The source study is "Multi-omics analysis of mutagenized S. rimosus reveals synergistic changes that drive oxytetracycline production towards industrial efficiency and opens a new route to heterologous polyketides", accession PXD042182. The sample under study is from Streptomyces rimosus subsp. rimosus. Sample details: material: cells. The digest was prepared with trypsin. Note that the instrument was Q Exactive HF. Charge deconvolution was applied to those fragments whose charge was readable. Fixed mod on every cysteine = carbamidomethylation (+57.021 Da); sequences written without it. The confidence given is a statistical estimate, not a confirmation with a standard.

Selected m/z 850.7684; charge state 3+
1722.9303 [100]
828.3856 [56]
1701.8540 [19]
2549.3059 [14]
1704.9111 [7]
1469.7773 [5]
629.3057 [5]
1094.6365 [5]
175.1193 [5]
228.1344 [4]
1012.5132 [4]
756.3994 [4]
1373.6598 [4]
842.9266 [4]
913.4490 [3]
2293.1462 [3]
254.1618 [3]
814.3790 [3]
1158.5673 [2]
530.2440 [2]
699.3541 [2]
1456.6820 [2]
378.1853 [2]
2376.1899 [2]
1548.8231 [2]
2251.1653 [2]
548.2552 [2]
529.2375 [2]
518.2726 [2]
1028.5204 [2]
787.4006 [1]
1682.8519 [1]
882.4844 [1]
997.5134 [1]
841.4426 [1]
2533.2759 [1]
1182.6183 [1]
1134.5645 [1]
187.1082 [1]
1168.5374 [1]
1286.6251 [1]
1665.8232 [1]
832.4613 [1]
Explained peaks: 175.12 (y1) | 254.16 (internal PR) | 629.31 (internal PRPYD) | 828.39 (b8) | 882.48 (y8) | 1094.64 (y10) | 1456.68 (b13) | 1469.78 (y13) | 1704.91 (y15-H2O) | 1722.93 (y15) | 2251.17 (y20) | 2376.19 (b22)
Match: ALDEAGRDPRPYDIVLLHTGADR (0.90)
PTMs: none; Formula: C110H176N34O36; Calculated mass: 2549.2986 Da; Explained intensity: 68%; Cleavages seen: 6 of 22; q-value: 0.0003; Observed mass: 2549.283 Da